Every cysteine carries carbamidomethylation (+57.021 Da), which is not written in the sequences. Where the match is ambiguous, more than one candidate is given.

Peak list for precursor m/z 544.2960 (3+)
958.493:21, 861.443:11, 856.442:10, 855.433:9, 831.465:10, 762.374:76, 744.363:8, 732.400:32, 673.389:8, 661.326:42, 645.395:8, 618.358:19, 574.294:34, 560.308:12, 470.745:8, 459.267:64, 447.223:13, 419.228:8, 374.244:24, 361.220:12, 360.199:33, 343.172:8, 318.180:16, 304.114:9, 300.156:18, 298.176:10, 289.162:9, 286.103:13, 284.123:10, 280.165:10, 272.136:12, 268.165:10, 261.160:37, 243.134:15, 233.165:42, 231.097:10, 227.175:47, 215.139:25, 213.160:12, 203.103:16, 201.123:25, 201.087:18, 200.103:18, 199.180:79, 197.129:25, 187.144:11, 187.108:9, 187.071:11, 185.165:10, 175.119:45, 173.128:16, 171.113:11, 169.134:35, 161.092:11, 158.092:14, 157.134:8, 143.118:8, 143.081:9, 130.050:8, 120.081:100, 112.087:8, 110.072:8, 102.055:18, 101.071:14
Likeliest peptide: IIFLGEPVTSDVANR [0.99]
Elemental formula: C73H119N19O23
Mass error: -4.0 ppm
Intensity explained: 75%
Cleavages seen: 11 of 14
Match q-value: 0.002
Protein: ATP-dependent Clp protease proteolytic subunit 1 (clpP1, P54415)
Protein positions: 27-41
Precursor neutral mass: 1629.866 Da
Order taken from the database: L4-E6
Fragment matches:
y1 175.12
y2 289.16
y3 360.20
y4 459.27
y5 574.29
y6 661.33
y7 762.37
y8 861.44
y9 958.49
b2 227.18
b3 374.24
b6 673.39
y1-NH3 158.09
y2-NH3 272.14
y3-NH3 343.17
y7-H2O 744.36
y9-H2O²⁺ 470.75
a2 199.18
a6 645.40
int(LG-CO) 143.12
int(PV-CO) 169.13
int(LG) 171.11
int(VT-CO) 173.13
int(GE) 187.07
int(PV) 197.13
int(VT) 201.12
int(IF-CO) 233.17
int(IF) 261.16
int(PVT-H2O) 280.17
int(GEP) 284.12
int(TSD-H2O) 286.10
int(PVT) 298.18
int(LGE) 300.16
int(TSD) 304.11
int(FLG) 318.18
int(FLGE) 447.22
Imm-E 102.06
Imm-R-NH3 112.09
Imm-F 120.08

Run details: Sample source (organism): Synechococcus elongatus PCC 7942 = FACHB-805. The study examines how thylakoid membranes and photosynthetic complexes are formed in the cyanobacterium Synechococcus elongatus PCC 7942. Thylakoid biogenesis was modulated by light: cultures were grown 14 days under growth light or high light, then the high-light culture was moved to low light for 5 days. Thylakoid membrane proteomes were compared across these stages by label-free quantification. Sample conditions: strain: PCC 7942; material: isolated thylakoid membranes; genotype: wild type; medium: BG11; treatment: growth light (40 µmol photons m-2 s-1); time: 14 days. enzyme=trypsin. MS/MS acquired on Q Exactive.